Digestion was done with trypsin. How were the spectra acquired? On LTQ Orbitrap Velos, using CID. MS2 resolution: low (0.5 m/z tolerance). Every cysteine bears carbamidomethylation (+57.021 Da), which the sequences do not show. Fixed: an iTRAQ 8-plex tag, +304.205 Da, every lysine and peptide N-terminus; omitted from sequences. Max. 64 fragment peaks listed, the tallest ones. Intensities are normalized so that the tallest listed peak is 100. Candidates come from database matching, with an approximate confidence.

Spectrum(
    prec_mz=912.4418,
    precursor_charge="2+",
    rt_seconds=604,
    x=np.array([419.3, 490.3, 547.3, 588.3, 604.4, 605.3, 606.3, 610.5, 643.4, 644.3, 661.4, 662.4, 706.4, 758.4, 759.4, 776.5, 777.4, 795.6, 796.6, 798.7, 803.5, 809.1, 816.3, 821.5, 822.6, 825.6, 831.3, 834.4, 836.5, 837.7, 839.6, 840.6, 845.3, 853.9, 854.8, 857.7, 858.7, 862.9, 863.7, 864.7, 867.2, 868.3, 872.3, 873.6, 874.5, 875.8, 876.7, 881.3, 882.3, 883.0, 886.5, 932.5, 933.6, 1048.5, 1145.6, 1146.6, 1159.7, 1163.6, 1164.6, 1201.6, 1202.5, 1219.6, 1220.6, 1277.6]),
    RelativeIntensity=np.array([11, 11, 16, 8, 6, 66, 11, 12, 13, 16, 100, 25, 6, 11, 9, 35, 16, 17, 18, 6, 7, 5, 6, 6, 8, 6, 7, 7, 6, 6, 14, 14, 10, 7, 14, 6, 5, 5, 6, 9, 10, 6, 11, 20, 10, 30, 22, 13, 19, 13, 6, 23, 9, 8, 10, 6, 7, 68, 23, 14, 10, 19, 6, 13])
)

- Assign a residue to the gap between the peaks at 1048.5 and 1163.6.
  The gap amounts to 115.1; the matching residue is aspartate (D) at residue mass 115.0.

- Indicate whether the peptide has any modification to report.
  No modifications to list.

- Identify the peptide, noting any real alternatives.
  NADTADRDNPSTSR
Probability correct: 99%
Lower-ranked matches: none

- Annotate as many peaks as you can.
  547.3  y5
661.4  y6
776.5  y7
932.5  y8
1219.6  y11
610.5  y11^2+
419.3  b1
490.3  b2
605.3  b3
706.4  b4
777.4  b5
1048.5  b7
1163.6  b8
1277.6  b9
643.4  y6-H2O
644.3  y6-NH3
758.4  y7-H2O
1201.6  y11-H2O
588.3  b3-NH3
1145.6  b8-H2O
606.3  b3 isotope
662.4  y6 isotope
933.6  y8 isotope
1164.6  b8 isotope
1220.6  y11 isotope

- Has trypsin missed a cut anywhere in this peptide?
  1 missed: after R7.